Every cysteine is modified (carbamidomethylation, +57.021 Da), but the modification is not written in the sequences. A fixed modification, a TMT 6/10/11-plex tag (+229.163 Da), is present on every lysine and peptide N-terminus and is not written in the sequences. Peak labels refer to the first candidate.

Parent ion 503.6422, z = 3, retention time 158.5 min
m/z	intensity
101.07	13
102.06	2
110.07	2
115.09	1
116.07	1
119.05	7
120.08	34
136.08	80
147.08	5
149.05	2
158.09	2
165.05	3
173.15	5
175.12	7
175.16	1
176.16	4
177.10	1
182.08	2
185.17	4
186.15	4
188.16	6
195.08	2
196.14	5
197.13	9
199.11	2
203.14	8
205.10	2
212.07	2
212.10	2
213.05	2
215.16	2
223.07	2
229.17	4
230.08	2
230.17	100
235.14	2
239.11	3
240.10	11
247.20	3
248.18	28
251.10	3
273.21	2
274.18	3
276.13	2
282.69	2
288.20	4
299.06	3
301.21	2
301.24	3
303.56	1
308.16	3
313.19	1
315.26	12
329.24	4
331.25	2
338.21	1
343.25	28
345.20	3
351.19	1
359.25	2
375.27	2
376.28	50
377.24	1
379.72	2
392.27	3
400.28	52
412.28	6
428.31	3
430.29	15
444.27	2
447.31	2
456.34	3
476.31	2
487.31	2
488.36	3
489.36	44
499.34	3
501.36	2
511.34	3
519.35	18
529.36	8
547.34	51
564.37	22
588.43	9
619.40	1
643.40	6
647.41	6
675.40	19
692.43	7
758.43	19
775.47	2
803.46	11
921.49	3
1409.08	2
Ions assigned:
376.28	y1 +K
489.36	y2 +I
588.43	y3 +V
343.25	b1 +I
430.29	b2 +S
529.36	b3 +V
643.40	b4 +N
758.43	b5 +D
921.49	b6 +Y
359.25	y1-NH3
412.28	b2-H2O
511.34	b3-H2O
315.26	a1
501.36	a3
136.08	Y immonium
230.17	cleaved tag
Likeliest peptide: ISVNDYVIK
Reliability: 99%
Modifications: only the fixed ones | Formula: C64[13C]8H119N13[15N]2O19 | Calculated mass: 1507.9016 Da | Precursor mass error: +2.1 ppm | Matched intensity: 46% | Measured neutral mass: 1507.905 Da

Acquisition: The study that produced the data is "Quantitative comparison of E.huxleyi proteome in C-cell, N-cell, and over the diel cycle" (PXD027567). The sample analysed here came from Emiliania huxleyi. Digestion protease: trypsin. Which instrument and fragmentation? Q Exactive HF and HCD.